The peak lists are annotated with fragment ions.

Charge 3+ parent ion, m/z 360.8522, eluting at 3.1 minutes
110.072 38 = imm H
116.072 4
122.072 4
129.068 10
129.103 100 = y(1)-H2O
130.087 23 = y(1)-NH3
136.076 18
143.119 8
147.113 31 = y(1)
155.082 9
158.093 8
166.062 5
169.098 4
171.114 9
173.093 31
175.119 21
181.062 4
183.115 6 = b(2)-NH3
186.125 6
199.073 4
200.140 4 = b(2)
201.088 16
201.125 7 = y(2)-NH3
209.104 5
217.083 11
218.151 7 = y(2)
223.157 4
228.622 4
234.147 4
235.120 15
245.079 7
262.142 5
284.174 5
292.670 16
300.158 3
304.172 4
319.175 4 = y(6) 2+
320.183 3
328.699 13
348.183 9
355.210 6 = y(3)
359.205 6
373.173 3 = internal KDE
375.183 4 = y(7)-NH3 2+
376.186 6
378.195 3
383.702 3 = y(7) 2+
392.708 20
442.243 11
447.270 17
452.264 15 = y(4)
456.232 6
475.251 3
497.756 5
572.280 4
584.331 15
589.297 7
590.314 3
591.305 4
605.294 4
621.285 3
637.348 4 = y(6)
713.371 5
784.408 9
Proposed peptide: AKDENAPHAK
Estimated confidence: 99%
Mods: none; Calculated monoisotopic mass: 1079.5360 Da; Bond coverage: 7 of 9; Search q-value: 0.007; Order not shown by the fragments: A1-K2, N5-A6

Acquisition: The proteins had been digested by trypsin. The data were collected using HCD fragmentation.